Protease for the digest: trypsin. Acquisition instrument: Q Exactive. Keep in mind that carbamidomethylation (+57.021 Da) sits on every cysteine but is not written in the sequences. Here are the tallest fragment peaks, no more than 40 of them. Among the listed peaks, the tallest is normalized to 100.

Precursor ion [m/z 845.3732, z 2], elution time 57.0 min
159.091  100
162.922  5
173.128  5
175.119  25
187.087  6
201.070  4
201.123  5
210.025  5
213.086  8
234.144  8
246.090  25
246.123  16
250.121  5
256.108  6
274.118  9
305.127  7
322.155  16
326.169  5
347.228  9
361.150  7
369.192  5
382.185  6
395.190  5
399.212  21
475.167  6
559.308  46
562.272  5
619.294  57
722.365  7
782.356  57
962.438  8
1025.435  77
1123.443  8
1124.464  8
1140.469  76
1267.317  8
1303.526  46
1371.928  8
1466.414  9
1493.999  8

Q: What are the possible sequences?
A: ISWYDNEYGYSHR, 90%

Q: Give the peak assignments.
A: Imm-W at 159.091 | a2 at 173.128 | y1 at 175.119 | b2 at 201.123 | internal-SW-CO at 246.123 | internal-SW-H2O at 256.108 | internal-SW at 274.118 | b3-H2O at 369.192 | y3-NH3 at 382.185 | y3 at 399.212 | y4 at 562.272 | y5 at 619.294 | y6 at 782.356 | y8 at 1025.435 | y9-NH3 at 1123.443 | y9 at 1140.469 | y10 at 1303.526